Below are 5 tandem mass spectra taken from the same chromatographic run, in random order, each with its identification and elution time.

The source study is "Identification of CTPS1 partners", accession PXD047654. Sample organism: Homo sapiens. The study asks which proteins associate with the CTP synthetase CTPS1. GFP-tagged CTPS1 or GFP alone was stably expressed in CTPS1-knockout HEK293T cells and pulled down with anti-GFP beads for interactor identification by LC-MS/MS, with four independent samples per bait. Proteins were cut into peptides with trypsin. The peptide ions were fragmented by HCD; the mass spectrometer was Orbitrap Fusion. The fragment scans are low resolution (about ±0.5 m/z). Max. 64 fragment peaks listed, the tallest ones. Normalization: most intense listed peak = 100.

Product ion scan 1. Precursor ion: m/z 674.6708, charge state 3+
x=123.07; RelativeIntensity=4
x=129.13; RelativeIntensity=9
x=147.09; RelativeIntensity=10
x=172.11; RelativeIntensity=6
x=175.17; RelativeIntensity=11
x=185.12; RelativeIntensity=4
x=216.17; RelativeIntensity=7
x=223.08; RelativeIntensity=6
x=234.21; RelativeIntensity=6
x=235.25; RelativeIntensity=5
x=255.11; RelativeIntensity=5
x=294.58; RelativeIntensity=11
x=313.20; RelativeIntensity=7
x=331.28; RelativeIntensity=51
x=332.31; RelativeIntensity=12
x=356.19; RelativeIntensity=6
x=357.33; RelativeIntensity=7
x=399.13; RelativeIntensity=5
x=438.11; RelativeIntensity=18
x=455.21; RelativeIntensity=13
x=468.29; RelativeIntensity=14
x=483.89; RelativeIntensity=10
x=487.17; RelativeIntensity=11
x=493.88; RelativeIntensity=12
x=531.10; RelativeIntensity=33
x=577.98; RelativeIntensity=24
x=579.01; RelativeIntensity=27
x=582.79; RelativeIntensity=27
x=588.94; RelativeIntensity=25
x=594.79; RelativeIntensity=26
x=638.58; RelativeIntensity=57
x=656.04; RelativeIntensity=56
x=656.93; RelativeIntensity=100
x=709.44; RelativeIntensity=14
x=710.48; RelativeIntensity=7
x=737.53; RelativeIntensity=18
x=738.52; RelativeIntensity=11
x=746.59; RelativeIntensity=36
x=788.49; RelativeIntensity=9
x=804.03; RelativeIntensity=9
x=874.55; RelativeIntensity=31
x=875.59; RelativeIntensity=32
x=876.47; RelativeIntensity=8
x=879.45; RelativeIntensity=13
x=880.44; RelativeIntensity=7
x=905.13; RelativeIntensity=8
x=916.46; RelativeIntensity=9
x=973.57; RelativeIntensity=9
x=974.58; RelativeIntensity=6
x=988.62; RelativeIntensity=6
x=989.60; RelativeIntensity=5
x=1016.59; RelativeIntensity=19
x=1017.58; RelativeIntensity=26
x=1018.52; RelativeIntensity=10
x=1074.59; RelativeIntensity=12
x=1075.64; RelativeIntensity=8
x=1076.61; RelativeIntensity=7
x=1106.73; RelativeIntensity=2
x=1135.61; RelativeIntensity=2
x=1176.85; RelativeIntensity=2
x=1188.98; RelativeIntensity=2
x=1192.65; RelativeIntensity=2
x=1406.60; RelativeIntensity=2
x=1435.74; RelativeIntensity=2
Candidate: GRTTDGSLQNTSSEGSRLR - 99%
Identified fragments: y1 (175.17), b6++ or y5++ (294.58), b4-NH3 (399.13), y4 or b5 (531.10), b17+++ (579.01), y18+++ (656.04), b15-H2O++ or y14-H2O++ (737.53), y14++ or b15++ (746.59), b8 (788.49), y15++ (804.03), y17++ (905.13), b9 (916.46), y10 (1106.73)
Retention time: 8.4 min

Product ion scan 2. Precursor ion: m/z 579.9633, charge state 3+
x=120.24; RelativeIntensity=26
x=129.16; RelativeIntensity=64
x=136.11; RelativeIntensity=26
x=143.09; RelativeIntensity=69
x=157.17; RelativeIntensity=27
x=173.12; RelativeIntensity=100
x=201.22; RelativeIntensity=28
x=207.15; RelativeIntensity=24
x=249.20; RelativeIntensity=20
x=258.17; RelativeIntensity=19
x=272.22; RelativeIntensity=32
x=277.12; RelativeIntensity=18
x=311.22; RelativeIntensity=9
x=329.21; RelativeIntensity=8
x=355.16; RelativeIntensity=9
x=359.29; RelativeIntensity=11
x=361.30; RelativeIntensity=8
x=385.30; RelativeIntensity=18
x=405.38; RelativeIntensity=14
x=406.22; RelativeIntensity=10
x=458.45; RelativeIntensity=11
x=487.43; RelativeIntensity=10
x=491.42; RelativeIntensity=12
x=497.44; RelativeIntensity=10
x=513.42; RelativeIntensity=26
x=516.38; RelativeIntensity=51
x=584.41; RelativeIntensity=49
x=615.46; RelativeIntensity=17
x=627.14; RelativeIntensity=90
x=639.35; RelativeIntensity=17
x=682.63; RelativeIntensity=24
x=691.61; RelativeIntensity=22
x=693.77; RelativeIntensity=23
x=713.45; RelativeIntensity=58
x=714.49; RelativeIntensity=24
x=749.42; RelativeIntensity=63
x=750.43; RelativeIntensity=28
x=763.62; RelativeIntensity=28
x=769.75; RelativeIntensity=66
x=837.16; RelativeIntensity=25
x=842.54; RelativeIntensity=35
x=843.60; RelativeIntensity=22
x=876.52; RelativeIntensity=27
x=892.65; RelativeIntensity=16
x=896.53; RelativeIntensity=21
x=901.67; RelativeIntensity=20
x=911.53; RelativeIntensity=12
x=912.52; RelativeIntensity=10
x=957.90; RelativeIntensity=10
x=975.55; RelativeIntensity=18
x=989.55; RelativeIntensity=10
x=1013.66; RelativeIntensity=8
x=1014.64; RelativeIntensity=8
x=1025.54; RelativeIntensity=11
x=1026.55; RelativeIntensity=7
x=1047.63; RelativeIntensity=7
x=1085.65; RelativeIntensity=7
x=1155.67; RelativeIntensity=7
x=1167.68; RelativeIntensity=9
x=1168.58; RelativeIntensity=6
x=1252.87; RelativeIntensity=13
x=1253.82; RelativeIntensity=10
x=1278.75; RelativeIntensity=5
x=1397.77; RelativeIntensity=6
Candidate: MRAAFTAFEEAQLPR - 99%
Identified fragments: F immonium (120.24), y1-H2O (157.17), y2 (272.22), b3 (359.29), y3 (385.30), y4 or b9++ (513.42), y5 (584.41), y6 (713.45), y6 iso1 (714.49), b7 (749.42), b7 iso1 (750.43), y7 (842.54), y7 iso1 (843.60), b8 (896.53), y8 (989.55), b9 (1025.54), b9 iso1 (1026.55)
Retention time: 56.4 min

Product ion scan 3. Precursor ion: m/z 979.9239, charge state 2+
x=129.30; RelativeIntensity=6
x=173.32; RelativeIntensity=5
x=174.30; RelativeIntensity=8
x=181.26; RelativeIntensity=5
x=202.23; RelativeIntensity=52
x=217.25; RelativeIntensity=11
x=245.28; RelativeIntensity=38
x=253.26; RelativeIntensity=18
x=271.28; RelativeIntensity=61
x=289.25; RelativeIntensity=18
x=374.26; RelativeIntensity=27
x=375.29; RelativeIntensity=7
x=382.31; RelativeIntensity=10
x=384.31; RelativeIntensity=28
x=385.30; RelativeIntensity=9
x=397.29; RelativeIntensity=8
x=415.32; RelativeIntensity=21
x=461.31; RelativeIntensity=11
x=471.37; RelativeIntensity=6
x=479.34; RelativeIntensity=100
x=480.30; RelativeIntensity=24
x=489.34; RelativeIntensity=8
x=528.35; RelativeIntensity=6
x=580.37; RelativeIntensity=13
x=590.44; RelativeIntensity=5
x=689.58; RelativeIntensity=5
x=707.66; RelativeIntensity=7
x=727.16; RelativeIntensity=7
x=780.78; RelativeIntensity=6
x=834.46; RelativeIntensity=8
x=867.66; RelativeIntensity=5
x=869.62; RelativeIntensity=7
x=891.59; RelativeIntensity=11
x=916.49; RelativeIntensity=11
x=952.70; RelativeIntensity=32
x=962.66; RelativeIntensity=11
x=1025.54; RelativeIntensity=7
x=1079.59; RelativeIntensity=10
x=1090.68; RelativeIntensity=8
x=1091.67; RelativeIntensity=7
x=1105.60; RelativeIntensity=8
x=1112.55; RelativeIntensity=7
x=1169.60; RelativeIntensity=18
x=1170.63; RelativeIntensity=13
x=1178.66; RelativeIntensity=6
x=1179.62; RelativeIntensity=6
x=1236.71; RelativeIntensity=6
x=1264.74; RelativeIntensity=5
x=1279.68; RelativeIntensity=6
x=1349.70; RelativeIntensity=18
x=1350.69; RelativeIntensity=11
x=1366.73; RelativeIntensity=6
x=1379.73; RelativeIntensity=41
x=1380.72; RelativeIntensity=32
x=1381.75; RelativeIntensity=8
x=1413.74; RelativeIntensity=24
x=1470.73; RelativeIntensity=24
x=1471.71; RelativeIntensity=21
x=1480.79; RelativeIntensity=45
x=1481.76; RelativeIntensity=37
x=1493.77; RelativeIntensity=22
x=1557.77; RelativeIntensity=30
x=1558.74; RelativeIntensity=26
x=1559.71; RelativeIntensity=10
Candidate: NSSISGPFGSRSSDTPM(+15.99)ES - 99%
Identified fragments: a2 (174.30), b2 (202.23), y2-H2O (217.25), b3-H2O (271.28), b3 (289.25), a4 (374.26), y3 (382.31), b4-H2O (384.31), a5 or y4-H2O (461.31), b5-H2O (471.37), y4 (479.34), y4 iso1 (480.30), b5 (489.34), b6-H2O (528.35), y5 (580.37), y13++ (707.66), y14-H2O++ (727.16), y8 (869.62), b10-H2O (916.49), y9 (1025.54), b11 (1090.68), y10 (1112.55), y11 (1169.60), y11 iso1 (1170.63), a13 (1236.71), b13 (1264.74), b14 (1379.73), b14 iso1 (1380.72), y13 (1413.74), y14 (1470.73), y14 iso1 (1471.71), b15 (1480.79), b15 iso1 (1481.76), y15 (1557.77), y15 iso1 (1558.74)
Retention time: 34.2 min

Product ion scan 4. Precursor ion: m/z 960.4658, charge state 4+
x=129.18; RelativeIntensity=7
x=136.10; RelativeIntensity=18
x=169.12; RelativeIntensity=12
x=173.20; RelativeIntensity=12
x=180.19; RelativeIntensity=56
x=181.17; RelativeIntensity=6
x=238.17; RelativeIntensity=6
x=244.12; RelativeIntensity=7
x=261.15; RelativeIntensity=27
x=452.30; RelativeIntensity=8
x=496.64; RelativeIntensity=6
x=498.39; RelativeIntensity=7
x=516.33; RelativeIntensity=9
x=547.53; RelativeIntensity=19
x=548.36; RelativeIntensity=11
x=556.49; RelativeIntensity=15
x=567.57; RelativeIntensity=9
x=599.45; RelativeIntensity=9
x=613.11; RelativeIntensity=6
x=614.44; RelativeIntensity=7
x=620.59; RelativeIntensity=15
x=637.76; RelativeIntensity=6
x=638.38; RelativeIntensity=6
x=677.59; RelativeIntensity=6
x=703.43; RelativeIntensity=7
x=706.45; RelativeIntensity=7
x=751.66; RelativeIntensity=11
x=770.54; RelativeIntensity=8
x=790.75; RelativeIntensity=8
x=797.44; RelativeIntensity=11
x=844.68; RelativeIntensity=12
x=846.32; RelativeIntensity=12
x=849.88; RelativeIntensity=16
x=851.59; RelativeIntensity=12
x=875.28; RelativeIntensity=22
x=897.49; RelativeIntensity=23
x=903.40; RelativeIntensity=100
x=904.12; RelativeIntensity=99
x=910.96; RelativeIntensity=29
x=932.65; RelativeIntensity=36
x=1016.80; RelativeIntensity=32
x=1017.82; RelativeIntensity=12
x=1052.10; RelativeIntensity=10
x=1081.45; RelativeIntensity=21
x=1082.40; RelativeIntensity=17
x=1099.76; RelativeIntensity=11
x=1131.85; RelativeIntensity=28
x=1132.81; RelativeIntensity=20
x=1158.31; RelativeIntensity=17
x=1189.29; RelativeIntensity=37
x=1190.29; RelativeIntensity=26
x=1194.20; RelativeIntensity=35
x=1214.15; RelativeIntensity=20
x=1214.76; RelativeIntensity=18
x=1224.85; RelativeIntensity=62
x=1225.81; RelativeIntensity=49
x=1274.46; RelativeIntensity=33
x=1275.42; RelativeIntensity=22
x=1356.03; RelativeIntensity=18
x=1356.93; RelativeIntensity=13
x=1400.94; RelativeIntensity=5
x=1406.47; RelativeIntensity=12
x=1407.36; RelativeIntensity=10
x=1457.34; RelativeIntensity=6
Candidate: LM(+15.99)PSAPVNTTTYVADTESEQADTWDLSERPKEIK - 99%
Identified fragments: y1-H2O (129.18), Y immonium (136.10), b2-NH3 (244.12), b2 (261.15), b5-H2O (498.39), b5 (516.33), b6 (613.11), y5 (614.44), y12++ (751.66), y6 (770.54), y14++ (844.68), y22+++ (849.88), y23+++ or b17++ (904.12), y17++ (1016.80), y18++ or y9-H2O (1081.45), y9 (1099.76), y19++ (1131.85), y20++ (1189.29), b32+++ (1194.20), y10 (1214.76), y21++ (1224.85), y22++ (1274.46), y23++ (1356.03), y11 (1400.94), y24++ (1406.47)
Retention time: 62.3 min

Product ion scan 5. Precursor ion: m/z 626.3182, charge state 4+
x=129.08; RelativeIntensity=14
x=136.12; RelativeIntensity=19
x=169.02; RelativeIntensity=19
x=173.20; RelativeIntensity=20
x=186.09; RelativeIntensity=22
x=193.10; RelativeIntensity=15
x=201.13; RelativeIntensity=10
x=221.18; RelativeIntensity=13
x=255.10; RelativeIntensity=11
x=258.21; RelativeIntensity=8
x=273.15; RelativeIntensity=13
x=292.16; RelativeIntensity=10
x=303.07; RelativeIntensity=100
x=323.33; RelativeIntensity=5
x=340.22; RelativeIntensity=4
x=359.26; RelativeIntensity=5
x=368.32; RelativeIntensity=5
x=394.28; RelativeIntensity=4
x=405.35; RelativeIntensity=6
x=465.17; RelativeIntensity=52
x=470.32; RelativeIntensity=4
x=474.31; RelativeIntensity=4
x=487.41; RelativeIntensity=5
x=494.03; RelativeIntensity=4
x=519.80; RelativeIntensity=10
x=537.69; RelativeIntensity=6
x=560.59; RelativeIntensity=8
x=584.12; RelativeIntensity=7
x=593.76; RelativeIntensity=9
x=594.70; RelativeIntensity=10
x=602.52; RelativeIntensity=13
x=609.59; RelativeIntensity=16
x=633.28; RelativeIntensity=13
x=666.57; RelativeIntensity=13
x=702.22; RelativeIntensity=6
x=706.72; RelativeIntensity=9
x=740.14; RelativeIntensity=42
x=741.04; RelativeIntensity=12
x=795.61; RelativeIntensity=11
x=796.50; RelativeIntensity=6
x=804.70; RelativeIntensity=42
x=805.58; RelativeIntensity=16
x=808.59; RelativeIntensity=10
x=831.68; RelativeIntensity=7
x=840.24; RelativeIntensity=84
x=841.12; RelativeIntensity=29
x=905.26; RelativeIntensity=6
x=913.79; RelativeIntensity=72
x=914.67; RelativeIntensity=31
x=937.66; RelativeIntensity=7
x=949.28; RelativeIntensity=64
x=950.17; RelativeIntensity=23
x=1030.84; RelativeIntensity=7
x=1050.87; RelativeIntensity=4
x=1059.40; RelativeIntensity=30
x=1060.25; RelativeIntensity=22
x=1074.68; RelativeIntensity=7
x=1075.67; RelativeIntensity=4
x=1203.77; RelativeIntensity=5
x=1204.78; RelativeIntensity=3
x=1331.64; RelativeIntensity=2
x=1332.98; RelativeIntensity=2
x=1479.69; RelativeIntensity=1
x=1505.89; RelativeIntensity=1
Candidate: GQSLGYAFAEFQEHEHALKALR - 99%
Identified fragments: Y immonium (136.12), b2-NH3 (169.02), b2 (186.09), b3-H2O (255.10), b3 (273.15), y3 (359.26), b4-H2O (368.32), y4-NH3 (470.32), y4 (487.41), y9++ (537.69), y14+++ (560.59), y10++ (602.52), y15+++ (609.59), y16+++ (633.28), y11++ (666.57), y18+++ (706.72), y12++ (740.14), y13-H2O++ (795.61), y13++ (804.70), y7 (808.59), y14++ (840.24), y15++ (913.79), y8 (937.66), y16++ (949.28), y17++ (1030.84), y18++ (1059.40), y9 (1074.68), y9 iso1 (1075.67), y10 (1203.77), y10 iso1 (1204.78), y11 (1331.64)
Retention time: 57.8 min